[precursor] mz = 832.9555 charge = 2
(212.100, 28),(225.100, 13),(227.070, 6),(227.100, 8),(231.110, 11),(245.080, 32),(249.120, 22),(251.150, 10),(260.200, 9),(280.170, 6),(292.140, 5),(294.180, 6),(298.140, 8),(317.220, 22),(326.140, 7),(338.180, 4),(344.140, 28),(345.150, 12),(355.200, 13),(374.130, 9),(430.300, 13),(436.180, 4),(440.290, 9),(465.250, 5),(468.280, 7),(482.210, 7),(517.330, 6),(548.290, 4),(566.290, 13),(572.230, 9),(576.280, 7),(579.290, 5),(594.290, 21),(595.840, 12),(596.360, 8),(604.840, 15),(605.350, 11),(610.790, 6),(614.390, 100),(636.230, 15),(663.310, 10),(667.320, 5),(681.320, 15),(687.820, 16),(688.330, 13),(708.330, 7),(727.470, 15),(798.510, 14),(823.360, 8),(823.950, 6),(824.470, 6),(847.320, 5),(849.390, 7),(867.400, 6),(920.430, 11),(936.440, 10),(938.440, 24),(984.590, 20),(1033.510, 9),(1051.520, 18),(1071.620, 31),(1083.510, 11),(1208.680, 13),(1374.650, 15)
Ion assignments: int HS (225.10) | b2-H2O (227.07) | b2 (245.08) | int LH (251.15) | y2 (260.20) | y3 (317.22) | b3-H2O (326.14) | int LHS (338.18) | b3 (344.14) | int PSLG (355.20) | y4 (430.30) | int PSLGL (468.28) | y5 (517.33) | a5 (566.29) | b5-H2O (576.28) | b5 (594.29) | y11-H2O++ (595.84) | y11++ (604.84) | y6 (614.39) | b6-H2O (663.31) | b6 (681.32) | y7 (727.47) | y8 (798.51) | precursor-H2O++ (823.95) | b7-H2O (849.39) | b7 (867.40) | b8-H2O (920.43) | b8 (938.44) | y9 (984.59) | b9-H2O (1033.51) | b9 (1051.52) | y10 (1071.62) | y11 (1208.68)
Top candidate: EDVLHSWAIPSLGLK
Match probability: 99%
PTMs: none; Elemental formula: C77H121N19O22; Error: +1.9 ppm; Matched intensity: 65%; Bonds covered: 12 of 14; Organism: Rattus norvegicus; Order taken from the database: E1-D2, L14-K15

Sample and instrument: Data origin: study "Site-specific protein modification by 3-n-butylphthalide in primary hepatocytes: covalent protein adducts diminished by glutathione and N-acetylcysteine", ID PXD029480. The analysed material came from Rattus norvegicus. Proteolytic enzyme: trypsin. For these measurements the instrument was Q Exactive HF-X.